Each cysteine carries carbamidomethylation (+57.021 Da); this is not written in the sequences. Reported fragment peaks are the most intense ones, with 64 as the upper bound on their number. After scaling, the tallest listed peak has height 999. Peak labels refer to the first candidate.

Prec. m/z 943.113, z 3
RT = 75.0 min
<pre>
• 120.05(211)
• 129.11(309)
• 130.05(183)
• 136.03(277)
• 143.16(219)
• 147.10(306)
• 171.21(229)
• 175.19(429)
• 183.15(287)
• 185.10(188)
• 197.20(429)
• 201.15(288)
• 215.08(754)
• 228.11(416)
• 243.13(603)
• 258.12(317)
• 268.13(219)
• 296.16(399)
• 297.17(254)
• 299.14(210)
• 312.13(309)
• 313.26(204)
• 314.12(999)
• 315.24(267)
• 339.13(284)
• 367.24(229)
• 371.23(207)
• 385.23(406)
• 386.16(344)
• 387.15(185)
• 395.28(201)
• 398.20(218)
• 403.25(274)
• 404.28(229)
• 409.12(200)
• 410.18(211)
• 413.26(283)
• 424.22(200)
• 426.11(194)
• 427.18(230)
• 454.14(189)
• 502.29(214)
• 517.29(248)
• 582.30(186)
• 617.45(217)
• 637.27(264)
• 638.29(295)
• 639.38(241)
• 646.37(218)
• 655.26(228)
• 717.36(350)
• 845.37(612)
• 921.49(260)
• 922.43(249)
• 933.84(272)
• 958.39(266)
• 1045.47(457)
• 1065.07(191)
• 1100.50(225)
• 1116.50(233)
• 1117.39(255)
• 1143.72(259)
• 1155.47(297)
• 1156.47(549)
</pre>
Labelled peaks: 314.12: b3, 215.08: a2, 845.37: y7, 243.13: b2, 1156.47: b22^2, 1045.47: y9, 175.19: y1, 385.23: a4, 296.16: b3-H2O, 717.36: y6, 413.26: b4, 958.39: y8, 517.29: y4, 1100.50: y20^2, 646.37: y5, 395.28: b4-H2O, 1065.07: y19^2
Candidate sequences: {"ELAVQSANSTNSQSDLDSIQAEITQR and a sodium ion in place of a proton (+21.982 Da), position not fixed by the fragments": "probable"}

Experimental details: Organism of origin: Salmonella phage SPN3US. The sample: material: cells; medium: M9CA medium with glucose. Peptides were generated by digestion with trypsin. Recorded on Orbitrap Fusion Lumos. Fragment masses are of low resolution, good to about 0.5 m/z.